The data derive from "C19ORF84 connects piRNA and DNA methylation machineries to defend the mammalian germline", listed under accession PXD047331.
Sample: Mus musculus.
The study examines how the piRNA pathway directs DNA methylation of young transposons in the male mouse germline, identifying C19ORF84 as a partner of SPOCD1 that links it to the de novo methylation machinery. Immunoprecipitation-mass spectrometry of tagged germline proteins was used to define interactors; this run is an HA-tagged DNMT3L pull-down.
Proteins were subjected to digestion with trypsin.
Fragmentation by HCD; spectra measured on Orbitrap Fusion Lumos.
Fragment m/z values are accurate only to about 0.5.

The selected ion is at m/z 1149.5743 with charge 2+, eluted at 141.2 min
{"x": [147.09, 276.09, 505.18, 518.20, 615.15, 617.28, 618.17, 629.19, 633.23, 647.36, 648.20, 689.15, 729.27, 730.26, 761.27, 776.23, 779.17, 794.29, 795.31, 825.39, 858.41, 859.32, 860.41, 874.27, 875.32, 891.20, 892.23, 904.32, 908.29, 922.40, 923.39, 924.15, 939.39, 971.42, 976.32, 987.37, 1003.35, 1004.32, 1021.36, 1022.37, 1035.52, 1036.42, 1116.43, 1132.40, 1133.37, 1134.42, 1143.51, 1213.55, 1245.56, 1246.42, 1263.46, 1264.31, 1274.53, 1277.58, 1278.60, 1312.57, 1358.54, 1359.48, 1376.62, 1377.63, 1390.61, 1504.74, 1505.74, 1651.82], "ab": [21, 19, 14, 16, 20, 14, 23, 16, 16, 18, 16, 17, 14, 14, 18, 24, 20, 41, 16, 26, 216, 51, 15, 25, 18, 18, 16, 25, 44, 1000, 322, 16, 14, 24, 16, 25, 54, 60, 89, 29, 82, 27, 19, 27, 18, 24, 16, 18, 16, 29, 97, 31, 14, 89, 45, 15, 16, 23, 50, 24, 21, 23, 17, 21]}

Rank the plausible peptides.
{"ELFQEM[+15.9949]NIELIPPYM[+15.9949]IASK": "99%"}

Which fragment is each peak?
y1 at 147.09 | b6-H2O at 776.23 | b6 at 794.29 | b6 iso1 at 795.31 | y7 at 825.39 | y8-H2O at 904.32 | b7 at 908.29 | y8 at 922.40 | y8 iso1 at 923.39 | b8-H2O at 1003.35 | b8-NH3 at 1004.32 | b8 at 1021.36 | b8 iso1 at 1022.37 | y9 at 1035.52 | y9 iso1 at 1036.42 | b9-H2O at 1132.40 | b10-H2O at 1245.56 | b10-NH3 at 1246.42 | b10 at 1263.46 | b10 iso1 at 1264.31 | y11 at 1277.58 | y11 iso1 at 1278.60 | b11-NH3 at 1359.48 | b11 at 1376.62 | b11 iso1 at 1377.63 | y12 at 1390.61 | y13 at 1504.74 | y13 iso1 at 1505.74 | y14 at 1651.82

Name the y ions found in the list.
y1, y7, y8, y9, y11, y12, y13 and y14.